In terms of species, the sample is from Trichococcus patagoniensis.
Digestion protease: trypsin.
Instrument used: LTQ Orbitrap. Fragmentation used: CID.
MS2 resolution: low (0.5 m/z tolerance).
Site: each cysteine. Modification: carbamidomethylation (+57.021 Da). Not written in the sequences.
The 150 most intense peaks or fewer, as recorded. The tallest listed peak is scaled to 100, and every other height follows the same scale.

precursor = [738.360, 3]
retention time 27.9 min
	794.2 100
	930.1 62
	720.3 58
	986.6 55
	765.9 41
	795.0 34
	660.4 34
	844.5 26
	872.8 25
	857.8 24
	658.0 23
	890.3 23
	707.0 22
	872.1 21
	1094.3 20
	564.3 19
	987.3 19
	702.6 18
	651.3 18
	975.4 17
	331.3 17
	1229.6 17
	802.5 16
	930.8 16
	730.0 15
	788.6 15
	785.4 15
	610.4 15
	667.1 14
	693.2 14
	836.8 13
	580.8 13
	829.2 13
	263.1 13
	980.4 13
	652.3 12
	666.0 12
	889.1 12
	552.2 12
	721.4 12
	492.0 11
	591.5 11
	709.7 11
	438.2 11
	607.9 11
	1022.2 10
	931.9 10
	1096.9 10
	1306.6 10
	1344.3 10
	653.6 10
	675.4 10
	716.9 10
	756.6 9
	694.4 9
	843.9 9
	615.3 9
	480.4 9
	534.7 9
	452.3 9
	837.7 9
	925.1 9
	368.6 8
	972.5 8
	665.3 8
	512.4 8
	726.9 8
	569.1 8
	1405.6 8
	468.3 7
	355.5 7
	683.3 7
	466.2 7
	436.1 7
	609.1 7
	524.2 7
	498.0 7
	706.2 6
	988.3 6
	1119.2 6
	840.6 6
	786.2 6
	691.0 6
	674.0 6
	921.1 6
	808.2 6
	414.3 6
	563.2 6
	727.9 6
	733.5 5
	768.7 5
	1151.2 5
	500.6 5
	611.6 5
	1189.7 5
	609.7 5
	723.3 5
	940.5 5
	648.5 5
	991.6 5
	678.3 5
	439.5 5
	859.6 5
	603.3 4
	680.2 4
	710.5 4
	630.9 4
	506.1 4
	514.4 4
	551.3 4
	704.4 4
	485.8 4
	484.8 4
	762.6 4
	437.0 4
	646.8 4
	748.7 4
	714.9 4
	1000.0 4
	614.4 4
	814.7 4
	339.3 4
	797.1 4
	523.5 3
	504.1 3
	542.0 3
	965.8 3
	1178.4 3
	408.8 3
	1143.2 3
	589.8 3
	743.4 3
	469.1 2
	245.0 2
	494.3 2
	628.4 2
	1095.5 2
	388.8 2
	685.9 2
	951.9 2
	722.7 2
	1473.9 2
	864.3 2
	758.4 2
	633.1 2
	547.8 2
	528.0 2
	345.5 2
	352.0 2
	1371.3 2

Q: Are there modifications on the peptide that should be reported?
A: Nope.

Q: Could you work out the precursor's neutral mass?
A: Taking the proton mass 1.00728 off the m/z and then multiplying by 3 gives 2212.058 Da.

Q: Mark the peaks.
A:
452.3 b4-H2O
492.0 y13³⁺
551.3 y10²⁺
660.4 y5
683.3 b7
765.9 y14²⁺
785.4 y7-NH3 or y15-H2O²⁺
794.2 y15²⁺
802.5 y7
843.9 y16²⁺
872.8 y17²⁺
930.1 y18²⁺
986.6 y19²⁺
1306.6 b13-H2O

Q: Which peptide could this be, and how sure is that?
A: {"QIIDGVGGEENIVSAAHCSTR": 0.99}